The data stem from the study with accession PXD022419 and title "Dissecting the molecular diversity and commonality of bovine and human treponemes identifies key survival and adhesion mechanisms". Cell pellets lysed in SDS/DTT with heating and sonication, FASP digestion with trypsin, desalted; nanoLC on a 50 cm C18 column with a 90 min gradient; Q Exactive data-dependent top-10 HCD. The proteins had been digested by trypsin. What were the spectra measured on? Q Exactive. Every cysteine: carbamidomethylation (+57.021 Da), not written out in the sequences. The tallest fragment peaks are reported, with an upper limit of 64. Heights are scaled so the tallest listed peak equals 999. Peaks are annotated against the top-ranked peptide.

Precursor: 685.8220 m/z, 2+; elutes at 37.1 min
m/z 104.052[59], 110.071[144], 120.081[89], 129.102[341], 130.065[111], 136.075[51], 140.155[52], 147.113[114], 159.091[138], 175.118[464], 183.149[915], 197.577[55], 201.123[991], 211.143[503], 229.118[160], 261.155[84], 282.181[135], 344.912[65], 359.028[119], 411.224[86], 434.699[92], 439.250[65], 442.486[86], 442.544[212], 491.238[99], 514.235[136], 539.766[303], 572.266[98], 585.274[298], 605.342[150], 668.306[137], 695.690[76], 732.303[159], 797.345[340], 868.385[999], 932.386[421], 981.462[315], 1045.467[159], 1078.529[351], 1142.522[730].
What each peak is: {"immonium M": 104.05, "immonium H": 110.07, "y1": 175.12, "a2": 201.12, "b2": 229.12, "internal PLA": 282.18, "internal PLAE": 411.22, "b4": 439.25, "y4": 514.24, "y5": 585.27, "y6-CH4SO": 668.31, "y6": 732.30, "y8-CH4SO": 868.39, "y8": 932.39, "y9": 1045.47, "y10-CH4SO": 1078.53, "y10": 1142.52}
Call: DIPLAEM[Oxidation]ASHDR
ID confidence: confident
Alternatives: none
Mods: oxidation on M7 | Monoisotopic mass: 1369.6296 Da | Mass error: -0.1 ppm | Explained intensity: 55% | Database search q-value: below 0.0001 | Precursor neutral mass: 1369.629 Da | Order not fixed by the main ion series: D1-I2, A5-E6, S9-D11